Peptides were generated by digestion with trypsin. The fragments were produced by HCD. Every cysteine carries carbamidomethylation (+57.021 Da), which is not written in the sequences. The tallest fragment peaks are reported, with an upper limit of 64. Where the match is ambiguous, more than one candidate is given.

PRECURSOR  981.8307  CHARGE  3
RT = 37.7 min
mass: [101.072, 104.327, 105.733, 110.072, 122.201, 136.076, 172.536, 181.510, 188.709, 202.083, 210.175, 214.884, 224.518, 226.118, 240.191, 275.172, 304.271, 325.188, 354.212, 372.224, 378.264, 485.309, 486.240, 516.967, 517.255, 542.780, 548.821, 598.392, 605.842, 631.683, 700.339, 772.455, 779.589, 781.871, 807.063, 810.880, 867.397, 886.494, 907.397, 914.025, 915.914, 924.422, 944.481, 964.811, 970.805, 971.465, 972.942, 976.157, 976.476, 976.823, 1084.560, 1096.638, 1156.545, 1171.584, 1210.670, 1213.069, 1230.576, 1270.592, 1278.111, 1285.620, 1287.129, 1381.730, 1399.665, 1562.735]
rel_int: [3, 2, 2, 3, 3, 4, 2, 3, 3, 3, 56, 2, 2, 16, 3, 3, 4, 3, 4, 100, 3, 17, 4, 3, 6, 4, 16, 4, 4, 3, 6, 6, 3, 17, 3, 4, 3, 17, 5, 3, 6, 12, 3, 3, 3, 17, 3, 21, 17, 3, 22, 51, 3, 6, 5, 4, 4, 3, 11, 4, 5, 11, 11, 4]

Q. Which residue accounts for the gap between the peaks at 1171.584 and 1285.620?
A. Measured gap 114.036 versus residue mass 114.043: a match to asparagine (N).

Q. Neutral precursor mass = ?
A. It comes to 2942.470 Da, via (m/z − 1.00728) × 3.

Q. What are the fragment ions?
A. y2 = 275.172; y3 = 372.224; y4 = 485.309; y5 = 598.392; y7 = 772.455; y8 = 886.494; y10 = 1096.638; y10²⁺ = 548.821; y11 = 1210.670; y11²⁺ = 605.842; y13 = 1381.730; b4 = 517.255; b8 = 971.465; b8²⁺ = 486.240; b9 = 1084.560; b9²⁺ = 542.780; b10 = 1171.584; b11 = 1285.620; b12 = 1399.665; b12²⁺ = 700.339; b13 = 1562.735; b13²⁺ = 781.871; b15²⁺ = 867.397; b16²⁺ = 924.422; b17²⁺ = 972.942; y3-H2O = 354.212; b16-NH3²⁺ = 915.914; b23-NH3²⁺ = 1278.111; precursor-NH3³⁺ = 976.157; SN internal = 202.083; PQ internal = 226.118; NPL internal = 325.188; immonium Q = 101.072; immonium Y = 136.076

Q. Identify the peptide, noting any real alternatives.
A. ISCRPQTQISNNYGNNPLNSSLLPQK
Certainty: firm

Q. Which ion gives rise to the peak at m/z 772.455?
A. mz=772.455; ion=y7; description=the last 7 residues (SSLLPQK), charge 1+

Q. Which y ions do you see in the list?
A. y2, y3, y4, y5, y7, y8, y10, y11 and y13.